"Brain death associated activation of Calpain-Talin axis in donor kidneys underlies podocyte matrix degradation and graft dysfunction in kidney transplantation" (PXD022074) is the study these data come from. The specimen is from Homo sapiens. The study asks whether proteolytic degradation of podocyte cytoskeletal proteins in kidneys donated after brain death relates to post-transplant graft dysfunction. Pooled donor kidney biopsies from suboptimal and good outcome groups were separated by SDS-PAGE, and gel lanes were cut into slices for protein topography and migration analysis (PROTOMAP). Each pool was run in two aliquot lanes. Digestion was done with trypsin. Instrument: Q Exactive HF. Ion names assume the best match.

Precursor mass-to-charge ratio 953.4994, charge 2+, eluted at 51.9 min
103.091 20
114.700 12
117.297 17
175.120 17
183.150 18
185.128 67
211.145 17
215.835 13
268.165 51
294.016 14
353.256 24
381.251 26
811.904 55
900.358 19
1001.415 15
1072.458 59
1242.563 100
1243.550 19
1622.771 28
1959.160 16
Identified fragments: y1 +R (175.120), y7 (900.358), y8 +T (1001.415), y9 +A (1072.458), y11 +GI (1242.563), y15++ (811.904), b2 +AL (185.128), b4 +VP (381.251), a4 (353.256), internal-PL-CO (183.150), internal-PL (211.145), internal-PLG (268.165)
Top candidate: ALVPLGIGIATGEQC[Carbamidomethyl]HNR
Probability: 90%
Monoisotopic mass: 1904.9891 Da; Error: -2.5 ppm; Matched intensity: 77%; Backbone bonds with an ion: 8 of 17; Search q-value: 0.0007; From protein: Mitochondrial enolase superfamily member 1 (ENOSF1, Q7L5Y1); Protein positions: 293-310; Organism: Homo sapiens; Observed mass: 1904.984 Da; Order not shown by the fragments: A1-L2, L5-I7, G8-I9, G12-N17